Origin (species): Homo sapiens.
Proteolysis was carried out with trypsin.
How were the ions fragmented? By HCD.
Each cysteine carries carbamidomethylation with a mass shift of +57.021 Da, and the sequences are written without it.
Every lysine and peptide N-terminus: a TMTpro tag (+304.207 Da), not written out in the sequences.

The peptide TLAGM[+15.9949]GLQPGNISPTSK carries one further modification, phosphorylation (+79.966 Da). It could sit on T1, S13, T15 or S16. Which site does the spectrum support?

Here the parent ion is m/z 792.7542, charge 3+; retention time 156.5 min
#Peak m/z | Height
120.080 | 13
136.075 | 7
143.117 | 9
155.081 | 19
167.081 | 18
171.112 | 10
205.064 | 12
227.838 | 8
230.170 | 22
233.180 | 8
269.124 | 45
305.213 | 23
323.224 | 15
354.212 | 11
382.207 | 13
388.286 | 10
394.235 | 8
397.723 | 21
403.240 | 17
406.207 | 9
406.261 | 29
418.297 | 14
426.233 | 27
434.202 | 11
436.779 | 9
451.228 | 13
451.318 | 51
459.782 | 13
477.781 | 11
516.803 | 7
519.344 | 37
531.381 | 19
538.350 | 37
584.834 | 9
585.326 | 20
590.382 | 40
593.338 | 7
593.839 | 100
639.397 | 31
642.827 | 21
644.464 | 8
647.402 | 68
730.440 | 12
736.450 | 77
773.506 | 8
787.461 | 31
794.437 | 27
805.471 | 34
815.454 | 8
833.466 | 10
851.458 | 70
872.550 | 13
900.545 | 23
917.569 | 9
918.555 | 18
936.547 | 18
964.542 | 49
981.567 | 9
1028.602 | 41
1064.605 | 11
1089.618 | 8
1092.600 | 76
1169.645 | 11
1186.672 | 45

The modified residue is S13: TLAGM[+15.9949]GLQPGNIS[+79.9663]PTSK. Placement on S13 fits y3+ at 639.397 and y4+ at 736.450; placement on T15 does not. S13 accounts for y2+ at 538.350, y3+ at 639.397 and y4+ at 736.450, which S16 cannot do. For b4+ at 647.402, b6+ at 851.458 and b8+ at 1092.600, S13 gives a match and placement on T1 gives none.

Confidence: 0.99
Assigned peaks: 143.12 int. GL-CO; 155.08 int. PG; 171.11 int. GL; 205.06 int. GM[+15.9949]; 269.12 int. PGN; 305.21 whole tag; 382.21 int. PGNI; 403.24 y5-H3PO4++; 406.26 b1+; 451.32 y1+; 459.78 y6-H3PO4++; 516.80 y7-H3PO4++; 519.34 b2+; 538.35 y2+; 590.38 b3+; 593.84 y9-H3PO4++; 639.40 y3+; 642.83 y9++; 647.40 b4+; 730.44 b5-CH4SO+; 736.45 y4+; 787.46 b6-CH4SO+; 794.44 b5+; 805.47 y5-H3PO4+; 851.46 b6+; 900.55 b7-CH4SO+; 918.56 y6-H3PO4+; 936.55 a7+; 964.54 b7+; 1028.60 b8-CH4SO+; 1064.61 a8+; 1089.62 y8-H3PO4+; 1092.60 b8+; 1186.67 y9-H3PO4+